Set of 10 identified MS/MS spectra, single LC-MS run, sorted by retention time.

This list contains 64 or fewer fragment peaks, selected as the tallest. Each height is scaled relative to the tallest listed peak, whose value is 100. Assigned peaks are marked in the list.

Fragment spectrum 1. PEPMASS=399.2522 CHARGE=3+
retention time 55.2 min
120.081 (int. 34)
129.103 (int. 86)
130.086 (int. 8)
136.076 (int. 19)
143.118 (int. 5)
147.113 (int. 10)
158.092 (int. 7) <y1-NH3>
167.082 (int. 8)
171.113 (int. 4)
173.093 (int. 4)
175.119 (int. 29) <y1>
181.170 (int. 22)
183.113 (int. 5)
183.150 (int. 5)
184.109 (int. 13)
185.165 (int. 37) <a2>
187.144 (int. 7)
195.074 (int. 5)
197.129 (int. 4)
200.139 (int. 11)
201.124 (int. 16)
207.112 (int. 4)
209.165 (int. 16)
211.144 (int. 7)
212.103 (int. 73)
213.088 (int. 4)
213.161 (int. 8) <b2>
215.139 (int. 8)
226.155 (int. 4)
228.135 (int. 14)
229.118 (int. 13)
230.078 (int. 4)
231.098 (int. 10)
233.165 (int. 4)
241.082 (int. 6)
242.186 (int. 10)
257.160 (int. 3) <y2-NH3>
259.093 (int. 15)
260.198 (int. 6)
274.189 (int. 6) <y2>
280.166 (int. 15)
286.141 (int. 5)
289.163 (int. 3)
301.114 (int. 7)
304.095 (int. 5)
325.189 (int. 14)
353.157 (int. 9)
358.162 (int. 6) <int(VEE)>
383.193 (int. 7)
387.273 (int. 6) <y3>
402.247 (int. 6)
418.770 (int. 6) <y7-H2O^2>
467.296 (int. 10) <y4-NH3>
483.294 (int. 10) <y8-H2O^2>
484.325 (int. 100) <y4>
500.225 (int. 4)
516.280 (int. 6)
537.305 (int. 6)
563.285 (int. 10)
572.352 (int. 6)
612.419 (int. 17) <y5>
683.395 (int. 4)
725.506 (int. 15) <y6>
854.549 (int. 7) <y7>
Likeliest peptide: LVEELKPLVR (confidence 99%)
Modifications: none | Precursor mass error: +1.0 ppm | Intensity explained: 32% | Cleavage: one end was not made by the enzyme

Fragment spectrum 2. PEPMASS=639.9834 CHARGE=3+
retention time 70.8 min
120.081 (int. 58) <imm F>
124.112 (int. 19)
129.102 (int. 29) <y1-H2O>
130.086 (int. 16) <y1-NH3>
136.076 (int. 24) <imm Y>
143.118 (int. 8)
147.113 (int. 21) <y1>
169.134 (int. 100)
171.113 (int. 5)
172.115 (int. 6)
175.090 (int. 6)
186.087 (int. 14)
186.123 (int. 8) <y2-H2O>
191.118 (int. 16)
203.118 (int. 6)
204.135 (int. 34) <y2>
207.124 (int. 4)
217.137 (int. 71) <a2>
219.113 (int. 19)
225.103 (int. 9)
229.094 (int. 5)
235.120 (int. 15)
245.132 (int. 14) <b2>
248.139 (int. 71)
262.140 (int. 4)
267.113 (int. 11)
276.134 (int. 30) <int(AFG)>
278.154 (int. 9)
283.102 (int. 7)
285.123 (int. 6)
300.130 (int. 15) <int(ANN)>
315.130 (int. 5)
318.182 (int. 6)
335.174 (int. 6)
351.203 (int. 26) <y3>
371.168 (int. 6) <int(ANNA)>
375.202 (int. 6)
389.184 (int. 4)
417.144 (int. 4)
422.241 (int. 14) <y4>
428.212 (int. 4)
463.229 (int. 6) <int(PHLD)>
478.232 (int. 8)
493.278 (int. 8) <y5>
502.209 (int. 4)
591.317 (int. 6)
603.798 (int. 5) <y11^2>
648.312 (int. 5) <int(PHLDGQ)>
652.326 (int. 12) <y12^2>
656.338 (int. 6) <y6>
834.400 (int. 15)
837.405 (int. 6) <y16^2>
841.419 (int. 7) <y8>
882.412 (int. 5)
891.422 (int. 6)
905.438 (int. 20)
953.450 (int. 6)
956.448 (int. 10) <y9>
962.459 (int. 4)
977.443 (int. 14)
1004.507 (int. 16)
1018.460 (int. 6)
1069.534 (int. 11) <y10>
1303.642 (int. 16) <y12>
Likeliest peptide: IMANNAPHLDGQYAAFGK (confidence 99%)
Modifications: none | Precursor mass error: +4.2 ppm | Intensity explained: 49% | Cleavage: one end was not made by the enzyme

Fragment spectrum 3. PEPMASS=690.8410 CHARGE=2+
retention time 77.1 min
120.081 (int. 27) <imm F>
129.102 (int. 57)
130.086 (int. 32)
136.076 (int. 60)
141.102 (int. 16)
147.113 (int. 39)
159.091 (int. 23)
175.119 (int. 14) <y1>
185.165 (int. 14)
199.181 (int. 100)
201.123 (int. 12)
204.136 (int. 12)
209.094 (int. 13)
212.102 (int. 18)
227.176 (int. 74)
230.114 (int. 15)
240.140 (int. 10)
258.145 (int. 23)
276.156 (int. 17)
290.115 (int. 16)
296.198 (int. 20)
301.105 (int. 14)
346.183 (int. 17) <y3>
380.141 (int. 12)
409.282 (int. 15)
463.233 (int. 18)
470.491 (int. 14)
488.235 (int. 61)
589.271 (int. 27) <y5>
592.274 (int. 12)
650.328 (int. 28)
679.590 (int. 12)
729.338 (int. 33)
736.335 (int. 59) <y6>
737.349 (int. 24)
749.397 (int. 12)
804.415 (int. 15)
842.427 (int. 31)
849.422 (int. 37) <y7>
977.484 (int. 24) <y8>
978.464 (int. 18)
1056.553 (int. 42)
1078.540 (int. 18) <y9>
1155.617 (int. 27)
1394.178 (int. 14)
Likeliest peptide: LGMTQIFNENGR via the M+1 peak (confidence 99%)
Modifications: none | Intensity explained: 19%

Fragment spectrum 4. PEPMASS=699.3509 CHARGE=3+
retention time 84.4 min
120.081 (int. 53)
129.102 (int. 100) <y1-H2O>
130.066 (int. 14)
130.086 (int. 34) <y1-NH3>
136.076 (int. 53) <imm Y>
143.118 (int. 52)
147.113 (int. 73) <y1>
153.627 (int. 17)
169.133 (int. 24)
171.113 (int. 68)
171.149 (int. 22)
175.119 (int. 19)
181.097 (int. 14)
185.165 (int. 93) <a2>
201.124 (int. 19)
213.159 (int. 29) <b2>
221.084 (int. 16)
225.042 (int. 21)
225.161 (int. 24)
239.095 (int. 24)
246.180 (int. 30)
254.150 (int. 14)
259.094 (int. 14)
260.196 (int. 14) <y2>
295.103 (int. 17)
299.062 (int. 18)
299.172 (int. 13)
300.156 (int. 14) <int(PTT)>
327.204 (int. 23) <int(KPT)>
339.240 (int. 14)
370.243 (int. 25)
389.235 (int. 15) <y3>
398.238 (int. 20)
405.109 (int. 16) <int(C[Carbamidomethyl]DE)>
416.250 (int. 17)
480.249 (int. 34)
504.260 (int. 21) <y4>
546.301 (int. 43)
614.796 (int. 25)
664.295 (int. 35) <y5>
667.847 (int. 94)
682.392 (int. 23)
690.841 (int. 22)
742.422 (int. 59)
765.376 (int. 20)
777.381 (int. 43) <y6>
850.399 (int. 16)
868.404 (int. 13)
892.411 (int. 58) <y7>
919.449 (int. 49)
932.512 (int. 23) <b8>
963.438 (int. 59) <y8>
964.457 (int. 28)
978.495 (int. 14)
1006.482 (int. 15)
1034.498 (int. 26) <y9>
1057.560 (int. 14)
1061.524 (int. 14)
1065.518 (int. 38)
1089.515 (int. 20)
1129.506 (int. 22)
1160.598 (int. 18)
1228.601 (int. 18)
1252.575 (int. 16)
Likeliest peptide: IVKPTTYEEAADIC[Carbamidomethyl]DELK via the M+1 peak (confidence 99%)
Modifications: carbamidomethylation on C14 | Intensity explained: 38%

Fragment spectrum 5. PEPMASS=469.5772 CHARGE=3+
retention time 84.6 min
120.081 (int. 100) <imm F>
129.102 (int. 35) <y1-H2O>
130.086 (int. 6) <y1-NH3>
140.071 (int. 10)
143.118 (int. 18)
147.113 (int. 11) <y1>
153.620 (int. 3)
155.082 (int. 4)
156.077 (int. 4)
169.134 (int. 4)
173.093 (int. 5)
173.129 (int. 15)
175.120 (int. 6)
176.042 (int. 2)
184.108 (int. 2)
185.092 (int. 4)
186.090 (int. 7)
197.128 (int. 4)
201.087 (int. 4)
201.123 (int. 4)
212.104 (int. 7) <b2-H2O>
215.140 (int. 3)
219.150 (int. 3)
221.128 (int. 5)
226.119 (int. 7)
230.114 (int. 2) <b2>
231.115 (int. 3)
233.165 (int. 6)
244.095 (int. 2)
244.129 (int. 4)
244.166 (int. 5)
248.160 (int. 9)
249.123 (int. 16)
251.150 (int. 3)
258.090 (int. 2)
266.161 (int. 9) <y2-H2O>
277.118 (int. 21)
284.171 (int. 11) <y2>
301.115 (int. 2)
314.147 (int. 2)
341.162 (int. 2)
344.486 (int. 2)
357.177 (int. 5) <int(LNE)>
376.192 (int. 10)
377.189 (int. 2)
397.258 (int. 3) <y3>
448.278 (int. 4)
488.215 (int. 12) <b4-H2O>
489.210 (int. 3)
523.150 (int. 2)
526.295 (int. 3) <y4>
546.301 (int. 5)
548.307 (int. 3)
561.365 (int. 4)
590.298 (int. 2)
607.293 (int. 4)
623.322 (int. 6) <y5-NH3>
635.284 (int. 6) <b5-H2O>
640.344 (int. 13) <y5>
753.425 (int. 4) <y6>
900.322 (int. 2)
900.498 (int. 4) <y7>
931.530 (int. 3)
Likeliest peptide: QTFEFLNELHK via the M+1 peak (confidence 99%)
Modifications: none | Intensity explained: 50%

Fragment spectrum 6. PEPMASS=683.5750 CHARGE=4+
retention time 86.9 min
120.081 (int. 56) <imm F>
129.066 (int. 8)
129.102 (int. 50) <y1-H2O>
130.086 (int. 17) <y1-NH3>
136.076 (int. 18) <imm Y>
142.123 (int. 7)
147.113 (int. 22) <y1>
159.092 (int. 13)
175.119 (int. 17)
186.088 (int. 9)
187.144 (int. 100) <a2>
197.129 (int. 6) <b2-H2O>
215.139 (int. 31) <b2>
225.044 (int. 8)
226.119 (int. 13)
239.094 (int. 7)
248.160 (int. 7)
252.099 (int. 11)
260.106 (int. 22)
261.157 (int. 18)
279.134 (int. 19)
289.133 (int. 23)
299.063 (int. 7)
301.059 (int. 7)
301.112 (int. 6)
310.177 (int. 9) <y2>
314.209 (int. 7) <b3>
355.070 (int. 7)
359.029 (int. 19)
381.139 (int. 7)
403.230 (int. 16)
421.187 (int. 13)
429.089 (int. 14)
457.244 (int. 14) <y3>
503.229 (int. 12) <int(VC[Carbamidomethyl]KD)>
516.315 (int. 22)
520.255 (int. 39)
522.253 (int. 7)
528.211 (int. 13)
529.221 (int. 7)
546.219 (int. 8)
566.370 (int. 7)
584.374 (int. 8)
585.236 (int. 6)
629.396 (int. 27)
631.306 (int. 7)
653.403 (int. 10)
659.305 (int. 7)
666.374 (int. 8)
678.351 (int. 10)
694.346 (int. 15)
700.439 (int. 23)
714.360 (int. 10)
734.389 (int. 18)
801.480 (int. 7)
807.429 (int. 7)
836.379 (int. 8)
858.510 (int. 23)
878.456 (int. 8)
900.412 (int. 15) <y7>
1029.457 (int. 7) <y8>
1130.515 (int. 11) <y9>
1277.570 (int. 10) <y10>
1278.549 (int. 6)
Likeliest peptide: TIVC[Carbamidomethyl]KDC[Carbamidomethyl]GKEFIFTEGEQEFYK via the M+3 peak (confidence 90%)
Modifications: carbamidomethylation on C4 and carbamidomethylation on C7 | Intensity explained: 39%

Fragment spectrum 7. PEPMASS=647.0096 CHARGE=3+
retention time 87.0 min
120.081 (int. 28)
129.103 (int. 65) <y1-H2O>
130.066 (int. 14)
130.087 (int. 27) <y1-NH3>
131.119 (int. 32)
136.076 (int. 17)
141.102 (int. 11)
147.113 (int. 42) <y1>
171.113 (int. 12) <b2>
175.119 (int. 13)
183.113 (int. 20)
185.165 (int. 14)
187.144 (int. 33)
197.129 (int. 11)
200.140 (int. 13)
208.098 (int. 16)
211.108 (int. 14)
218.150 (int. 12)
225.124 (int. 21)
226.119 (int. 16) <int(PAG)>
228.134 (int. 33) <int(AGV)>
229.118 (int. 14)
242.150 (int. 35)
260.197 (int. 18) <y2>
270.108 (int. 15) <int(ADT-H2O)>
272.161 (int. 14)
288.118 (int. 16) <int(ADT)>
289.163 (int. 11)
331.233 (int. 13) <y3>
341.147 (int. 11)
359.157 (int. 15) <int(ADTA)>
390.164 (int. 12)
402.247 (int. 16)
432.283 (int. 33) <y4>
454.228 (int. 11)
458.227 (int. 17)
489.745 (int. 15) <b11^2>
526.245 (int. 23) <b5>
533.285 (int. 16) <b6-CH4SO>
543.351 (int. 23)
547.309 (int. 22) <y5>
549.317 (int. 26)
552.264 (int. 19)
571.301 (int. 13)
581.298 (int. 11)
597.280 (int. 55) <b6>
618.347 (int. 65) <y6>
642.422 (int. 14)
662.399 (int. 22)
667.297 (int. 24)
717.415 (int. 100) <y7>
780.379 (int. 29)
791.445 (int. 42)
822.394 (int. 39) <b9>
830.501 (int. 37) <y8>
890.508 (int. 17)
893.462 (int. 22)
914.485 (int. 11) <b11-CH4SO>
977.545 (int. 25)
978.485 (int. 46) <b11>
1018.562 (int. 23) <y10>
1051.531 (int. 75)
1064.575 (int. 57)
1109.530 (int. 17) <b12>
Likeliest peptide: GIM[Oxidation]HAAPAGVGMIVADTALK (confidence 98%)
Modifications: oxidation on M3 | Precursor mass error: +0.1 ppm | Intensity explained: 48% | Cleavage: one end was not made by the enzyme

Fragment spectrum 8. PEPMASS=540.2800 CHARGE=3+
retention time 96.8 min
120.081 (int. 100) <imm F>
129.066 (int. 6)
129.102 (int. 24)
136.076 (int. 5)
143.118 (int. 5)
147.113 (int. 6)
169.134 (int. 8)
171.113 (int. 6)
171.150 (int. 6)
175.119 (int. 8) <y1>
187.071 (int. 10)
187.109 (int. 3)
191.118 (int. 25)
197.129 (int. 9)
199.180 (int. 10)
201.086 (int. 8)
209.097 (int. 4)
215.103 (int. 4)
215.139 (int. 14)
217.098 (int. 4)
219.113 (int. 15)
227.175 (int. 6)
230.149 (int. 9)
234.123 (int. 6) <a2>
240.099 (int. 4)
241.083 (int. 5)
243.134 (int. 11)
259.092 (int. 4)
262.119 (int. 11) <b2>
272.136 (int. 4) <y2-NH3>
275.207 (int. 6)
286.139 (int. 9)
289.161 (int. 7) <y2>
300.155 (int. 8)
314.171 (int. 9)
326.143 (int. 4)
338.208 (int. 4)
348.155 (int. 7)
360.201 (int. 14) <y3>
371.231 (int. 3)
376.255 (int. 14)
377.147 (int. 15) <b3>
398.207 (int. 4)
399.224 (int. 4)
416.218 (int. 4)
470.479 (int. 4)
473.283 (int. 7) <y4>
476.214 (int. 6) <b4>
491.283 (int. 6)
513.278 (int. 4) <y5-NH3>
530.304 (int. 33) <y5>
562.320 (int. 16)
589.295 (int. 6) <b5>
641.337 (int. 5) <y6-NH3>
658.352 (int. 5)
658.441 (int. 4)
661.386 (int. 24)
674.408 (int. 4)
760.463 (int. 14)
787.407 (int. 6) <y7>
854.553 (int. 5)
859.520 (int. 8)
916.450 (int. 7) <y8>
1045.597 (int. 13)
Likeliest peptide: NFDVLIEEQGLANR via the M+1 peak (confidence 99%)
Modifications: none | Intensity explained: 38%

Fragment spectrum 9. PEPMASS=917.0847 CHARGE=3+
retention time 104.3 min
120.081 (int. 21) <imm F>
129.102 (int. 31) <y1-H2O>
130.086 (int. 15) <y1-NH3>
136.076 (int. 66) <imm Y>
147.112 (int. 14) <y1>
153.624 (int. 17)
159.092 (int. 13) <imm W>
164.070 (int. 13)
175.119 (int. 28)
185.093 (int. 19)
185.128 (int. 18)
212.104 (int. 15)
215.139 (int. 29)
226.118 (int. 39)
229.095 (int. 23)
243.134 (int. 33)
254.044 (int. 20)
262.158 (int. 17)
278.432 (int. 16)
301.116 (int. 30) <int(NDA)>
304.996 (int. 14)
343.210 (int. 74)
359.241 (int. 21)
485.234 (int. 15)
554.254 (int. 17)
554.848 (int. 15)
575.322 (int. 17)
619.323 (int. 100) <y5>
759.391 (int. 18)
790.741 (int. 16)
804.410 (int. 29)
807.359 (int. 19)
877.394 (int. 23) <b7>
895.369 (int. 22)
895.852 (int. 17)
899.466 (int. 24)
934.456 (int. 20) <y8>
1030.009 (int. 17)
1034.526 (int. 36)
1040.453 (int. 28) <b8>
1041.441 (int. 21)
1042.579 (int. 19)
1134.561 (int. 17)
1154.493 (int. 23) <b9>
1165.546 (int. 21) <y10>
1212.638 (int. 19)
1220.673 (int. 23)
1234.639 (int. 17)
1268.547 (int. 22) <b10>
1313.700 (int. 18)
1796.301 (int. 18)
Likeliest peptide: RAWYNDAYNNLTTAC[Carbamidomethyl]SLDPNNFK via the M+1 peak (confidence 90%)
Modifications: carbamidomethylation on C15 | Intensity explained: 34%

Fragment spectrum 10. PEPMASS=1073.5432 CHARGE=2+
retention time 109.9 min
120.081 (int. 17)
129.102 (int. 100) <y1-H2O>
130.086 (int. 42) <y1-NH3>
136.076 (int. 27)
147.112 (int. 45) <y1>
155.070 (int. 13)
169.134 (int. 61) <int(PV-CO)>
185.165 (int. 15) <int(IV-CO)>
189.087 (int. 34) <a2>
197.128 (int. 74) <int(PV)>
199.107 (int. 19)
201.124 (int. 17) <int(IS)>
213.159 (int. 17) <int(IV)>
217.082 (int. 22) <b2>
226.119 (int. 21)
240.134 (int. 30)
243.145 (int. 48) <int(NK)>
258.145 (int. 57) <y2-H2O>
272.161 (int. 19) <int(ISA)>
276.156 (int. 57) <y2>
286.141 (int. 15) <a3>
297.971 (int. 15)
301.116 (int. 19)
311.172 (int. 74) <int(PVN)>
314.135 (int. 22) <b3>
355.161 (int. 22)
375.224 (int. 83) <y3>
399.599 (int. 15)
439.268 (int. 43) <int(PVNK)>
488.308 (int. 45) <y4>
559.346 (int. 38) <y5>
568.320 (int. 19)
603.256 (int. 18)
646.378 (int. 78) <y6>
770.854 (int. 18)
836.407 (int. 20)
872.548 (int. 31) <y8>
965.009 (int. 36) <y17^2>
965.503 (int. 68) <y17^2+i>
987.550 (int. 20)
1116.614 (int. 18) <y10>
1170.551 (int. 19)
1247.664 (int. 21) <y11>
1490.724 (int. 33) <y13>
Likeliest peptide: SEPVNKENMEDLISAIVEK via the M+1 peak (confidence 98%)
Modifications: none | Intensity explained: 80%

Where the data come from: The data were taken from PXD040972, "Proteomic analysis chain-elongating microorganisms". Conditions of this sample: organism: Clostridium kluyveri-dominated enrichment culture; material: cell pellet; medium: mineral medium. Enzymatic digestion was performed using trypsin. Mass spectrometer: Q Exactive. Fragmentation method: HCD.